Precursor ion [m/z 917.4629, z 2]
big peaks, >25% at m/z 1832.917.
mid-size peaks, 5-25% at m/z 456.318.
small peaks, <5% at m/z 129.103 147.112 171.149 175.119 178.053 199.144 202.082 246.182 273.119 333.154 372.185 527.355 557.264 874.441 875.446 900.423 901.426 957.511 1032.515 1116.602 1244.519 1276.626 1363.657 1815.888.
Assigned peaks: 147.112 -> y1 +K | 246.182 -> y2 +V | 456.318 -> y4 +PL | 527.355 -> y5 +A | 1116.602 -> y10 | 1276.626 -> y11 +C(cam) | 1363.657 -> y12 +S | 199.144 -> b2 +VV | 129.103 -> y1-H2O | 171.149 -> a2
Ranked matches:
  VVSNASC(cam)TTNC(cam)LAPLVK (confidence 0.99)
Molecular formula: C76H132N22O26S2
Calculated mass: 1832.9125 Da
Error: -0.7 ppm
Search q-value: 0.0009
Protein's organism: Nematostella vectensis
Observed mass: 1832.911 Da

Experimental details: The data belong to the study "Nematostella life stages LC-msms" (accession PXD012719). The sample analysed here came from Nematostella vectensis. Enzymatic digestion was performed using trypsin. MS/MS acquired on Q Exactive. Fragments with a clear isotope pattern were recalculated as singly charged ions.